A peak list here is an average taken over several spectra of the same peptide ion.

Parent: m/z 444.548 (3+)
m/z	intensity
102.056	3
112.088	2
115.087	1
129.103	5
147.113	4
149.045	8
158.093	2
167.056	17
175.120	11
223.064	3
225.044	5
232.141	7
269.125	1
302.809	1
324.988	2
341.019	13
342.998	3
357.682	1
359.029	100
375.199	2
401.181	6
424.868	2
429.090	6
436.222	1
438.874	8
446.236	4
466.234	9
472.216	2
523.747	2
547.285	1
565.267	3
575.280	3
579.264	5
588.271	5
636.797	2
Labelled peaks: 175.120 is y1, 466.234 is y8(2+), 438.874 is parent-NH3(3+), 401.181 is b3, 588.271 is y10(2+), 579.264 is b10(2+), 446.236 is y4, 575.280 is y5, 102.056 is imm(E), 112.088 is imm(R-NH3), 472.216 is b4, 158.093 is y1-NH3, 523.747 is y9(2+), 375.199 is y3, 269.125 is b2-NH3, 357.682 is y6-NH3(2+)
Hits:
1. REDAEREAAER [almost certain, 99%]
Formula: C51H86N20O22; Calculated monoisotopic mass: 1330.6226 Da; Share of listed intensity explained: 26%; Bonds covered: 8 of 10; Order taken from the database: E5-R6, A9-E10

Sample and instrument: Organism of origin: Escherichia coli. Ions fragmented via HCD.